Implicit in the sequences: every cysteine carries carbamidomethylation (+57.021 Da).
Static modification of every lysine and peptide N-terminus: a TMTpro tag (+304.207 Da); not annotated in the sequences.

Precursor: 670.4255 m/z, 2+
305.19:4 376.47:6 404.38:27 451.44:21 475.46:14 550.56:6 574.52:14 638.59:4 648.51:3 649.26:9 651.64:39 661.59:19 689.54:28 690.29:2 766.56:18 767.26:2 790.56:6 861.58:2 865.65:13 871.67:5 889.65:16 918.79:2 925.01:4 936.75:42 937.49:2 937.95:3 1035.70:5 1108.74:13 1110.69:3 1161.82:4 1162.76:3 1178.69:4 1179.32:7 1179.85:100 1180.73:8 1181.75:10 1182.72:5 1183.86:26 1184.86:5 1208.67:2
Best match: VAVDTVK, 0.99
Calculated mass: 1338.8368 Da | Precursor error: -0.3 ppm | Intensity explained: 51% | Bond coverage: 6 of 6 | Source protein: Synaptojanin-1 (Synj1, Q8CHC4) | Location: 653-659 | Taxon: Mus musculus | Termini: one end was not made by the enzyme
Fragment annotation: 376.47 a1, 404.38 b1, 451.44 y1, 475.46 b2, 550.56 y2, 574.52 b3, 651.64 y3, 689.54 b4, 766.56 y4, 790.56 b5, 861.58 a6, 865.65 y5, 871.67 b6-H2O, 889.65 b6, 918.79 y6-H2O, 936.75 y6

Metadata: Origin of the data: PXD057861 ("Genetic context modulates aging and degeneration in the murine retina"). Material from Mus musculus was analysed. The proteins underwent trypsin digestion. Acquisition: CID on Orbitrap Eclipse. Fragment tolerance: 0.5 m/z.